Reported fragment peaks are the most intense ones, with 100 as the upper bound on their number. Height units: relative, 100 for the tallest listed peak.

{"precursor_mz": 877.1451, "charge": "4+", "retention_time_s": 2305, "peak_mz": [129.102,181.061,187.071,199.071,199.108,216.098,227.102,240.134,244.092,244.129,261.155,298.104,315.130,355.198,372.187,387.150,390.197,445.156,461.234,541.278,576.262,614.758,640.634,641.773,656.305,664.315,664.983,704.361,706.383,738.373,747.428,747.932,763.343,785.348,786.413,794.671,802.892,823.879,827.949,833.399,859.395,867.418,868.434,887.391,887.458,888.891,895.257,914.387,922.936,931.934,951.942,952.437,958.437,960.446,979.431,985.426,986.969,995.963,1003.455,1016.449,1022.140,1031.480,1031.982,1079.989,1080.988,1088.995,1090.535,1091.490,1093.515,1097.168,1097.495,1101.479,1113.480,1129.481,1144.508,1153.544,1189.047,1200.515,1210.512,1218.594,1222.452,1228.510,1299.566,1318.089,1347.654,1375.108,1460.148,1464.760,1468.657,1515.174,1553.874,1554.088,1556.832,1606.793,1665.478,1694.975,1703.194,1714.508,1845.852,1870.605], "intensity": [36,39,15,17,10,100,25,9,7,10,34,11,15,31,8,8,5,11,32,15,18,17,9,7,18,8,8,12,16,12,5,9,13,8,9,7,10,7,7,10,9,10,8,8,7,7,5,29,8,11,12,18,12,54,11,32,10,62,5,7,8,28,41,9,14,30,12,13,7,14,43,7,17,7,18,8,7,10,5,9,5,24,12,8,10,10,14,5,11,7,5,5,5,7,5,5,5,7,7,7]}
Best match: SQPEKWDEEAQDAAGEEEKEQEKEKDAENK as its M+1 isotope
Match confidence: fairly confident, 90%
Modified residues: none
Matched intensity: 64%
Protein's organism: Homo sapiens
Observed mass: 3504.551 Da (M+1 peak)
Stretches of unproven order: S1-Q2, P3-W6, D7-E9, E22-K23, N29-K30
Annotated peaks:
129.102 → y1-H2O
187.071 → internal DA
199.071 → b2-NH3
199.108 → internal PE-CO
216.098 → b2
227.102 → internal PE
244.092 → internal QD
244.129 → y2-NH3
261.155 → y2
315.130 → internal AQD
355.198 → internal PEK
372.187 → y3-H2O
387.150 → internal EQE
390.197 → y3
445.156 → internal DEEA
461.234 → y4
541.278 → internal PEKW
576.262 → y5
640.634 → y16^3
656.305 → internal PEKWD
664.315 → y17^3
704.361 → y6
738.373 → y12^2
785.348 → internal PEKWDE
802.892 → y13^2
833.399 → y7
867.418 → y14^2
922.936 → y15-H2O^2
931.934 → y15^2
951.942 → y16-NH3^2
952.437 → y16-NH3^2 13C
960.446 → y16^2
986.969 → y17-H2O^2
995.963 → y17^2
1031.480 → y18^2
1031.982 → y18^2 13C
1079.989 → y19-H2O^2
1088.995 → y19^2
1090.535 → y9
1097.168 → y28^3
1097.495 → y28^3 13C
1101.479 → a9
1129.481 → b9
1144.508 → y20-NH3^2
1200.515 → b10
1218.594 → y10
1347.654 → y11
1375.108 → y24^2
1845.852 → y15-NH3

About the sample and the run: The specimen is from Homo sapiens. Sample conditions: clinical group: histologically normal; time: fetal; material: ovary; extract: basic reversed-phase peptide fractionation; method: basic reversed-phase fractionation, LTQ Orbitrap Elite; fraction: 03. Digestion: trypsin. For these spectra the fragmentation method was HCD.